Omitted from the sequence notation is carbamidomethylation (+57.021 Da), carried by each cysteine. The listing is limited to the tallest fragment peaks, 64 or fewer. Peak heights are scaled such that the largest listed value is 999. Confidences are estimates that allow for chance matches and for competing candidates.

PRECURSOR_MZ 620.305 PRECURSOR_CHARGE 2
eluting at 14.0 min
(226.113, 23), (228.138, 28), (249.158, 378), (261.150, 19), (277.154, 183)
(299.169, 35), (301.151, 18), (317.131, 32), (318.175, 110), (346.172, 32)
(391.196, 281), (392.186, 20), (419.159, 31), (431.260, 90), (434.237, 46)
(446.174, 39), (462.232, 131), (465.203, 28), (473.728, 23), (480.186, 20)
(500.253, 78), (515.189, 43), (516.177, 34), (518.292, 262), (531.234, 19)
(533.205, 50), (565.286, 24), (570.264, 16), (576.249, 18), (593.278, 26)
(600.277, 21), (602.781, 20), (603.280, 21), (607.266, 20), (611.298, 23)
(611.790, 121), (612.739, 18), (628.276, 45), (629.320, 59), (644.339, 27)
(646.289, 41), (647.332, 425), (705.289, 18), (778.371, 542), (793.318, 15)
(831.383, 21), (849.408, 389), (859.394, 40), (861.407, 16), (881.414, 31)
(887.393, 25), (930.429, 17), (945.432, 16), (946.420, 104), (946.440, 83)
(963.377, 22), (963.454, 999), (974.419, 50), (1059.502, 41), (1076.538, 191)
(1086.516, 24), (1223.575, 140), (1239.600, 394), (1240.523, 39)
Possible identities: {"YLNAMESIGNK": 0.99}
Mods: none
Calculated mass: 1238.5965 Da
Matched intensity: 80%
Protein match: Alpha-1,2-mannosyltransferase MNN2 (MNN2, P38069)
Residues: 448-458
Taxon: Saccharomyces cerevisiae
Measured neutral mass: 1238.595 Da
Stretches of unproven order: G9-K11
Peak identities: 318.175: y3+ | 431.260: y4+ | 518.292: y5+ | 647.332: y6+ | 778.371: y7+ | 849.408: y8+ | 963.454: y9+ | 1076.538: y10+ | 277.154: b2+ | 391.196: b3+ | 462.232: b4+ | 593.278: b5+ | 301.151: y3-NH3+ | 629.320: y6-H2O+ | 945.432: y9-H2O+ | 946.420: y9-NH3+ | 1059.502: y10-NH3+ | 576.249: b5-NH3+ | 705.289: b6-NH3+ | 249.158: a2+ | 434.237: a4+ | 611.298: parent-H2O++ | 611.790: parent-NH3++ | 1239.600: parent+ | 299.169: int(LNA) | 419.159: int(AMES)

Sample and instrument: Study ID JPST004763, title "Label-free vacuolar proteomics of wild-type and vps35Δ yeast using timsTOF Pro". Biological source: Saccharomyces cerevisiae. Experimental condition: strain: BY4741; material: isolated vacuoles; genotype: vps35 deletion; time: stationary phase. Digestion protease: trypsin. Mass spectrometer: timsTOF Pro.